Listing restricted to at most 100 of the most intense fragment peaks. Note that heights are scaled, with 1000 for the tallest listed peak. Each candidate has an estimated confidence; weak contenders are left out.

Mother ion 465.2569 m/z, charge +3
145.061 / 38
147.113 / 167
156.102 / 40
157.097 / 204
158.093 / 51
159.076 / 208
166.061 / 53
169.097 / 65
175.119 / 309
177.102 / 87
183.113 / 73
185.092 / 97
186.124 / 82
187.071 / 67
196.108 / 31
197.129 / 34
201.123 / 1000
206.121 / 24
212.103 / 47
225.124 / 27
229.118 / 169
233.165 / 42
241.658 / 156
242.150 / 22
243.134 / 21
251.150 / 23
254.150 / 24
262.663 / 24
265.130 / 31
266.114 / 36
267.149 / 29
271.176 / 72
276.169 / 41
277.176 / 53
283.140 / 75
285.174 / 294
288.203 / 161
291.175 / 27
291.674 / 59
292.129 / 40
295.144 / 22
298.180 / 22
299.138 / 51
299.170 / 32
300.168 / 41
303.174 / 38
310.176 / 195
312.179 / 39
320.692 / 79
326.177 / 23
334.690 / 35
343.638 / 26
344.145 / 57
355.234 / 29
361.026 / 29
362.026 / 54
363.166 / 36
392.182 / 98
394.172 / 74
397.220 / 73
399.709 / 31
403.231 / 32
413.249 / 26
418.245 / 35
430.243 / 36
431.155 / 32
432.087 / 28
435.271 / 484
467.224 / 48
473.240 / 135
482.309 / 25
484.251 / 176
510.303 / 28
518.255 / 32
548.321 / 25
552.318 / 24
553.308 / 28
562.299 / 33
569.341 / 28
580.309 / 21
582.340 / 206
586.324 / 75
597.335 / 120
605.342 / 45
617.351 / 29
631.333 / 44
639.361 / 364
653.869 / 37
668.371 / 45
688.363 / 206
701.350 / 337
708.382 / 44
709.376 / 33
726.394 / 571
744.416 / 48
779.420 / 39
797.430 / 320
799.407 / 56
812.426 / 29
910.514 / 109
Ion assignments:
m/z 175.119: y1
m/z 288.203: y2
m/z 435.271: y3
m/z 582.340: y4
m/z 291.674: y4 2+
m/z 639.361: y5
m/z 726.394: y6
m/z 797.430: y7
m/z 910.514: y8
m/z 548.321: y9 2+
m/z 605.342: y10 2+
m/z 653.869: y11 2+
m/z 185.092: b2
m/z 299.138: b3
m/z 484.251: b4
m/z 597.335: b5
m/z 299.170: b5 2+
m/z 668.371: b6
m/z 334.690: b6 2+
m/z 812.426: b8
m/z 158.093: y1-NH3
m/z 271.176: y2-NH3
m/z 418.245: y3-NH3
m/z 708.382: y6-H2O
m/z 779.420: y7-H2O
m/z 467.224: b4-NH3
m/z 580.309: b5-NH3
m/z 326.177: b6-NH3 2+
m/z 157.097: a2
m/z 569.341: a5
m/z 145.061: int SG
m/z 159.076: int AS
m/z 212.103: int PN
m/z 267.149: int FF-CO
m/z 292.129: int SGF
m/z 295.144: int FF
m/z 300.168: int NK(+57.02)
m/z 363.166: int ASGF
m/z 397.220: int PNK(+57.02)
m/z 413.249: int NK(+57.02)I
m/z 510.303: int PNK(+57.02)I
Plausible peptides:
* SPNK(+57.02)IASGFFLR, probability 0.90
Chemical formula: C64H100N18O17
Calculated monoisotopic mass: 1392.7514 Da
Mass error: -1.8 ppm
Share of listed intensity explained: 48%
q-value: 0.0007
Precursor neutral mass: 1392.749 Da
Residues the ladder does not order: none

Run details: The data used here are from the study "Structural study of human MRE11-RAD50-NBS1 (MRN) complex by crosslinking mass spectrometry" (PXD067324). organism=Homo sapiens. Sample conditions: material: purified recombinant MRN complex with ATM and DNA; strain: Expi293F (expression host); treatment: BS3 crosslinking with 80 bp dsDNA, ATP and ATM; extract: in-gel trypsin digest. Enzymatic digestion was performed using trypsin. For these measurements the instrument was Orbitrap Exploris 480. Multiply charged fragments may be listed at their singly charged m/z, since the data were charge-deconvoluted.